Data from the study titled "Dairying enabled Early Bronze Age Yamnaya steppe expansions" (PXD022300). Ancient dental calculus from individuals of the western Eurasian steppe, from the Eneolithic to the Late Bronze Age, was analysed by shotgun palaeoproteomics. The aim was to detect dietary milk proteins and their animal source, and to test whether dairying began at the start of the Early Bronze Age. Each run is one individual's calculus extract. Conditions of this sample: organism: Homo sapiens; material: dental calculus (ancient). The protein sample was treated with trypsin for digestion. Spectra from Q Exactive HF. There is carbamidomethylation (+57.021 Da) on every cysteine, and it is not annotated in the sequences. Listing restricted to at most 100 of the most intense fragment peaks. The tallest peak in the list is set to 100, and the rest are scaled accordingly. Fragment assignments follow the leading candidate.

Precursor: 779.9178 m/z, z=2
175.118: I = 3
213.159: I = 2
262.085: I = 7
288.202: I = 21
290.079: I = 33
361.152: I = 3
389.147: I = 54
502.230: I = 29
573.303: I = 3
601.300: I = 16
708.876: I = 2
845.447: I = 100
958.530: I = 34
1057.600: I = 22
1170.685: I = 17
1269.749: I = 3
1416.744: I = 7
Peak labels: y1 at 175.118, int(VL) at 213.159, a2 at 262.085, y2 at 288.202, b2 at 290.079, a3 at 361.152, b3 at 389.147, b4 at 502.230, a5 at 573.303, b5 at 601.300, y7 at 845.447, y8 at 958.530, y9 at 1057.600, y10 at 1170.685, y11 at 1269.749
Best hit: CEVLVIPPFTDIR
Match confidence: 60%
Next best: CEVLVIPPFTDLR (40%)
The sequence fits with Ile and with Leu.
Precursor neutral mass: 1557.821 Da